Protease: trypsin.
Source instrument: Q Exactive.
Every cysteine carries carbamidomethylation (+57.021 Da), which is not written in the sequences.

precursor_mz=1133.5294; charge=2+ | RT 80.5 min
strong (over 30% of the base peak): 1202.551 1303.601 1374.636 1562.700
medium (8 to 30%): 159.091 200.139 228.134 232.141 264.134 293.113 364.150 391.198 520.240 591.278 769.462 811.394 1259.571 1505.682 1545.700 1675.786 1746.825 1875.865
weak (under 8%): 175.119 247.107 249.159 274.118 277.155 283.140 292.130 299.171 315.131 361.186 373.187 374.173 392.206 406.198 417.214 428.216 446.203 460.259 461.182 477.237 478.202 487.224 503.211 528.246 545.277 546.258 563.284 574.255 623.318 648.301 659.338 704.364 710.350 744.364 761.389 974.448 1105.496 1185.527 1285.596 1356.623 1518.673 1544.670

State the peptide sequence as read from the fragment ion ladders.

The precursor at m/z 1133.5294, charge 2+, has a neutral mass of 2265.044 Da.

Beginning at water plus a proton (19.018), read the y ions from the C-terminus:
y1 175.119: +156.101 = R
y2 232.141: +57.022 = G
y3 361.186: +129.045 = E
y5 623.318: +262.132 = tentatively V + Y, order unknown
y6 710.350: +87.032 = S
y7 811.394: +101.044 = T
y9 1105.496: +294.102 = tentatively F + M(+15.99), or M + Y, order unknown
y10 1202.551: +97.055 = P
y11 1303.601: +101.050 = T
y12 1374.636: +71.035 = A
y13 1505.682: +131.046 = M
y14 1562.700: +57.018 = G
y15 1675.786: +113.086 = L/I
y16 1746.825: +71.039 = A
y17 1875.865: +129.040 = E
Beyond the last y ion, up to the whole peptide (MH+): 390.19 = a stretch that the mass alone does not identify

Reading from the N-terminal end, the b series starts at a proton (1.007):
b2 228.134: +227.127 = tentatively A + R, or L/I + N, or Q + V, order unknown
b3 391.198: +163.064 = Y
b4 520.240: +129.042 = E
b5 591.278: +71.038 = A
b6 704.364: +113.086 = L/I
b7 761.389: +57.025 = G

So far the sequence reads {227.127}YEALGMATP{294.102}TS{262.132}EGR, with masses in place of the unread parts. Read L as L or I.

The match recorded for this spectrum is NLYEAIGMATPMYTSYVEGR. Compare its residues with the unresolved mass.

- NL: calculated 227.127, observed 227.127
- MY: calculated 294.104, observed 294.102
- YV: calculated 262.132, observed 262.132
Peptide mass: 2265.045 Da (calculated).

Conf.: confident
Identified fragments: y1 at 175.119; a2 at 200.139; b2 at 228.134; y2 at 232.141; int LY-CO at 249.159; int LY at 277.155; int YE at 293.113; y3 at 361.186; int YEA at 364.150; b3-H2O at 373.187; b3-NH3 at 374.173; b3 at 391.198; int LYE at 406.198; int LYEA at 477.237; b4-NH3 at 503.211; b4 at 520.240; a5 at 563.284; b5-NH3 at 574.255; b5 at 591.278; y5 at 623.318; b6 at 704.364; y6 at 710.350; b7-NH3 at 744.364; b7 at 761.389; y7 at 811.394; y9 at 1105.496; y10-NH3 at 1185.527; y10 at 1202.551; y11-H2O at 1285.596; y11 at 1303.601; y12-H2O at 1356.623; y12 at 1374.636; y13 at 1505.682; y14 at 1562.700; y15 at 1675.786; y16 at 1746.825; y17 at 1875.865